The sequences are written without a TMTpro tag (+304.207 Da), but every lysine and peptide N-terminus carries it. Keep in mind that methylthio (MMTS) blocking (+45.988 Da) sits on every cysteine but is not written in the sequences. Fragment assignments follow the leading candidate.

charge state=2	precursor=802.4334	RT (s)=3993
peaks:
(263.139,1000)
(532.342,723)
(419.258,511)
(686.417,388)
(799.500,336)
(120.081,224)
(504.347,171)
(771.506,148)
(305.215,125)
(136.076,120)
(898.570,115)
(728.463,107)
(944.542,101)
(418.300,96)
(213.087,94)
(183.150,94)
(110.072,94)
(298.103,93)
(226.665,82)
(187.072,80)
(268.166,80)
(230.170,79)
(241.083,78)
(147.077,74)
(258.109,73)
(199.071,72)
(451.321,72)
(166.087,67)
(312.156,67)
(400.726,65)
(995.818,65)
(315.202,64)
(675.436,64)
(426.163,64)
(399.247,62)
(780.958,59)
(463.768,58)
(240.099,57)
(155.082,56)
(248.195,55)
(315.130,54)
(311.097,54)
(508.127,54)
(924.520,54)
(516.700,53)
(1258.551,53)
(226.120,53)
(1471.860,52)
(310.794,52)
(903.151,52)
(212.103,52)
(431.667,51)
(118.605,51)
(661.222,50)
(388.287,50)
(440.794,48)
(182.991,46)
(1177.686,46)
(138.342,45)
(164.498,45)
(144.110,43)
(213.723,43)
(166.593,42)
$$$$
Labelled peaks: y1 +F = 166.09, y2 +P = 263.14, b1 +N = 419.26, b2 +L = 532.34, b4 +PG = 686.42, b5 +L = 799.50, b6 +V = 898.57, a2 = 504.35, a5 = 771.51, internal PG = 155.08, internal EG = 187.07, internal QE-H2O = 240.10, internal QE = 258.11, internal LPG = 268.17, internal QEG = 315.13, F immonium = 120.08, intact tag = 305.22
Suggested sequence: NLPGLVQEGEPF
Confidence: firm
Modified residues: only the fixed ones
Theoretical neutral mass: 1602.8578 Da
Error: -3.5 ppm
Bonds covered: 7 of 11
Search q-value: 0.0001
From protein: Staphylococcal nuclease domain-containing protein 1 (SND1, Q7KZF4)
Protein positions: 566-577
Precursor neutral mass: 1602.852 Da
Termini: one end was not made by the enzyme
Residues whose order the peaks leave open: P3-G4, Q7-E10

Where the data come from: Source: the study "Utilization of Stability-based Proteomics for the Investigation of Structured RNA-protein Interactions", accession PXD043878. Organism(s): Homo sapiens. The sample: strain: LNCaP; material: nuclear lysate. Digest: trypsin. These are HCD spectra acquired on Orbitrap Exploris 480.